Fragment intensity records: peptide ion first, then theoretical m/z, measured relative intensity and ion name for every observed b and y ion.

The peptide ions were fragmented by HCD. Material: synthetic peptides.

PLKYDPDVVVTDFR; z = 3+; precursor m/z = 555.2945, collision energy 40
[
175.119:578 = y_1
211.144:281 = b_2
219.111:100 = y_3++
322.187:999 = y_2
339.239:103 = b_3
357.695:25 = b_6++
415.208:140 = b_7++
437.214:111 = y_3
464.742:32 = b_8++
502.302:75 = b_4
538.262:229 = y_4
617.329:153 = b_5
637.330:336 = y_5
736.399:226 = y_6
829.409:74 = b_7
835.467:46 = y_7
928.477:92 = b_8
]

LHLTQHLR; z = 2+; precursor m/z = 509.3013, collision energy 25
[
175.119:72 = y_1
251.150:680 = b_2
288.203:43 = y_2
364.234:233 = b_3
384.230:29 = y_6++
425.262:45 = y_3
452.759:646 = y_7++
465.282:26 = b_4
553.320:84 = y_4
593.341:14 = b_5
654.368:400 = y_5
730.399:14 = b_6
767.452:999 = y_6
843.484:32 = b_7
904.511:15 = y_7
]

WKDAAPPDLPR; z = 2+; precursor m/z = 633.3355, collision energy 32
[
175.119:95 = y_1
272.172:54 = y_2
315.182:96 = b_2
347.698:35 = y_6++
385.256:276 = y_3
430.208:94 = b_3
500.283:32 = y_4
501.246:36 = b_4
540.296:132 = y_10++
572.283:137 = b_5
597.336:77 = y_5
694.388:999 = y_6
765.425:228 = y_7
836.462:287 = y_8
881.415:10 = b_8
951.489:858 = y_9
1079.584:45 = y_10
1091.552:31 = b_10
]

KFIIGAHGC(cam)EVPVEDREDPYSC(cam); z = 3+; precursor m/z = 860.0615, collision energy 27
[
179.048:732 = y_1
266.081:887 = y_2
276.171:71 = b_2
384.232:11 = b_7++
389.255:101 = b_3
412.742:19 = b_8++
429.144:43 = y_3
492.758:104 = b_9++
502.339:108 = b_4
526.197:330 = y_4
557.279:877 = b_10++
559.360:15 = b_5
606.813:884 = b_11++
630.397:79 = b_6
641.224:26 = y_5
655.340:114 = b_12++
683.783:489 = y_11++
704.874:51 = b_13++
733.317:31 = y_12++
767.456:91 = b_7
769.395:34 = b_14++
826.909:16 = b_15++
904.959:24 = b_16++
906.364:15 = y_15++
926.367:61 = y_7
969.481:40 = b_17++
974.894:44 = y_16++
984.508:15 = b_9
1026.994:547 = b_18++
1038.923:70 = y_18++
1041.394:80 = y_8
1075.520:66 = b_19++
1095.465:127 = y_19++
1113.551:123 = b_10
1152.007:137 = y_20++
1157.052:528 = b_20++
1170.437:177 = y_9
1200.568:212 = b_21++
1212.619:456 = b_11
1225.541:208 = y_21++
1269.505:96 = y_10
1366.558:999 = y_11
1465.626:39 = y_12
1594.669:20 = y_13
1652.810:12 = b_15
1811.721:16 = y_15
]

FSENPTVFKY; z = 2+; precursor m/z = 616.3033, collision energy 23
[
182.081:273 = y_1
235.108:423 = b_2
310.176:442 = y_2
364.150:126 = b_3
377.710:47 = y_6++
434.732:29 = y_7++
457.245:526 = y_3
478.193:373 = b_4
499.253:86 = y_8++
525.766:98 = b_9++
542.769:64 = y_9++
556.313:105 = y_4
575.246:18 = b_5
657.361:58 = y_5
676.294:38 = b_6
754.413:999 = y_6
775.362:194 = b_7
868.456:522 = y_7
922.430:185 = b_8
997.499:637 = y_8
1050.526:81 = b_9
1084.531:485 = y_9
]

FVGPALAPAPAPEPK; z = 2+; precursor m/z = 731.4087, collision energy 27
[
147.113:53 = y_1
244.166:111 = y_2
247.144:80 = b_2
304.166:41 = b_3
403.724:24 = y_8++
470.261:82 = y_4
472.255:27 = b_5
579.830:155 = y_12++
585.340:110 = b_6
608.340:177 = y_13++
638.351:144 = y_6
656.377:124 = b_7
806.441:999 = y_8
877.478:460 = y_9
990.562:102 = y_10
1061.599:40 = y_11
1158.652:49 = y_12
1215.673:167 = y_13
1218.652:26 = b_13
]

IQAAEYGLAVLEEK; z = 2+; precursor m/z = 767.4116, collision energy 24
[
147.113:29 = y_1
242.150:999 = b_2
276.155:83 = y_2
313.187:448 = b_3
384.224:170 = b_4
405.198:93 = y_3
511.282:3 = y_9++
513.267:128 = b_5
518.282:194 = y_4
575.803:6 = y_10++
611.322:5 = y_11++
617.350:109 = y_5
646.840:13 = y_12++
676.330:92 = b_6
688.388:158 = y_6
710.870:124 = y_13++
733.352:31 = b_7
801.472:64 = y_7
846.436:36 = b_8
858.493:397 = y_8
917.473:38 = b_9
1016.541:46 = b_10
1021.556:373 = y_9
1129.625:17 = b_11
1150.599:278 = y_10
1221.636:299 = y_11
1258.668:12 = b_12
1292.673:826 = y_12
1387.710:5 = b_13
1420.732:10 = y_13
]

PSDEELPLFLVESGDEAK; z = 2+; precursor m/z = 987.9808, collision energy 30
[
147.113:58 = y_1
185.092:124 = b_2
218.150:116 = y_2
300.119:452 = b_3
347.193:69 = y_3
429.162:412 = b_4
462.219:26 = y_4
519.241:99 = y_5
558.204:732 = b_5
606.273:336 = y_6
671.288:393 = b_6
735.316:330 = y_7
768.341:55 = b_7
834.384:290 = y_8
881.425:29 = b_8
947.468:249 = y_9
1028.494:68 = b_9
1094.536:203 = y_10
1207.620:67 = y_11
1304.673:999 = y_12
1417.757:116 = y_13
1546.800:25 = y_14
]

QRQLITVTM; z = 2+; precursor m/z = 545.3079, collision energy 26
[
150.058:299 = y_1
251.106:929 = y_2
350.174:50 = y_3
370.724:98 = b_6++
420.259:106 = b_7++
451.222:65 = y_4
470.782:274 = b_8++
526.310:64 = b_4
639.394:370 = b_5
740.441:351 = b_6
839.510:999 = b_7
940.557:205 = b_8
]

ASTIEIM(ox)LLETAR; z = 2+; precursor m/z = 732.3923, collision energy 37
[
159.076:138 = b_2
175.119:631 = y_1
246.156:264 = y_2
260.124:397 = b_3
347.204:821 = y_3
373.208:128 = b_4
425.229:31 = y_7++
476.246:978 = y_4
481.771:38 = y_8++
502.251:107 = b_5
546.292:8 = y_9++
589.330:914 = y_5
615.335:34 = b_6
702.414:999 = y_6
762.370:16 = b_7
849.450:573 = y_7
875.454:8 = b_8
962.534:437 = y_8
1091.577:469 = y_9
1204.661:69 = y_10
1305.708:13 = y_11
]

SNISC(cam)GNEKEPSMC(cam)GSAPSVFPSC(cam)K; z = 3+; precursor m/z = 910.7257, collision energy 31
[
147.113:26 = y_1
202.082:820 = b_2
307.143:167 = y_2
315.166:152 = b_3
394.175:136 = y_3
402.198:86 = b_4
461.229:141 = y_8++
491.228:999 = y_4
562.229:15 = b_5
608.767:13 = b_11++
619.250:18 = b_6
638.297:447 = y_5
733.293:26 = b_7
737.365:89 = y_6
824.397:93 = y_7
862.336:39 = b_8
869.845:11 = b_16++
921.450:712 = y_8
934.921:27 = y_17++
990.431:21 = b_9
992.487:103 = y_9
1079.519:70 = y_10
1084.974:18 = y_20++
1119.474:145 = b_10
1120.474:75 = b_21++
1136.541:139 = y_11
1164.989:24 = y_21++
1208.505:48 = y_22++
1296.571:90 = y_12
1303.558:34 = b_12
1427.612:21 = y_13
1434.599:31 = b_13
1514.644:11 = y_14
1611.696:78 = y_15
]

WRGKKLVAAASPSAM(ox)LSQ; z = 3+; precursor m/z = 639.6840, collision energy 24
[
147.076:644 = y_1
234.108:765 = y_2
328.703:5 = b_5++
343.188:12 = b_2
347.193:143 = y_3
385.245:10 = b_6++
434.779:64 = b_7++
470.298:63 = b_8++
494.228:34 = y_4
505.817:78 = b_9++
528.304:13 = b_4
541.335:126 = b_10++
565.265:10 = y_5
584.851:225 = b_11++
633.378:19 = b_12++
656.399:9 = b_5
676.893:86 = b_13++
712.412:495 = b_14++
749.350:45 = y_7
769.483:8 = b_6
785.930:999 = b_15++
836.382:17 = y_8
842.472:716 = b_16++
868.552:13 = b_7
885.988:453 = b_17++
907.419:4 = y_9
939.589:7 = b_8
1010.626:6 = b_9
1049.493:4 = y_11
1081.663:15 = b_10
1168.695:25 = b_11
1423.817:4 = b_14
]

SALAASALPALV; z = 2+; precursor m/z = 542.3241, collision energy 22
[
118.086:333 = y_1
159.076:92 = b_2
231.170:317 = y_2
272.160:296 = b_3
302.207:18 = y_3
343.198:267 = b_4
399.260:999 = y_4
414.235:278 = b_5
501.267:80 = b_6
512.344:191 = y_5
572.304:252 = b_7
583.381:41 = y_6
670.413:166 = y_7
685.388:576 = b_8
741.451:91 = y_8
782.441:49 = b_9
812.488:77 = y_9
853.478:722 = b_10
925.572:19 = y_10
966.562:206 = b_11
]

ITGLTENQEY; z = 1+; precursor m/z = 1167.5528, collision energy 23
[
272.160:12 = b_3
385.245:17 = b_4
439.182:57 = y_3
486.292:43 = b_5
553.225:202 = y_4
615.335:172 = b_6
682.268:145 = y_5
729.378:298 = b_7
783.316:295 = y_6
857.436:591 = b_8
896.400:49 = y_7
953.421:326 = y_8
986.479:999 = b_9
1054.469:97 = y_9
]